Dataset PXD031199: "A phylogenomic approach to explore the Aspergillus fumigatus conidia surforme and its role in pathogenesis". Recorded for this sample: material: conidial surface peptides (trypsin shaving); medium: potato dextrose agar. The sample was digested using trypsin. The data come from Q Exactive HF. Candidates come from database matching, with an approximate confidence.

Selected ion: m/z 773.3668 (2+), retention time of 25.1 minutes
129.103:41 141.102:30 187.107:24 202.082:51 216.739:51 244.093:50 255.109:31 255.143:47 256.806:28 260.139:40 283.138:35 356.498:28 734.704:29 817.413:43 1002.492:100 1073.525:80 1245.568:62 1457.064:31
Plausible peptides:
1. GGSVGDAGGASDRVVNQ, probability 90%
Mods: none
Molecular formula: C60H100N22O26
Calculated monoisotopic mass: 1544.7179 Da
Explained intensity: 56%
Backbone bonds with an ion: 5 of 16
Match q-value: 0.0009
Measured neutral mass: 1544.719 Da
Termini: one end was not made by the enzyme
Order taken from the database: G1-S3, G5-D6, G8-A10, S11-Q17
Annotation:
* 817.413 = y7
* 1002.492 = y10 +GGA
* 1073.525 = y11 +A
* 1245.568 = y13 +GD
* 202.082 = b3 +GGS
* 244.093 = y2-NH3
* 283.138 = b4-H2O
* 187.107 = SV internal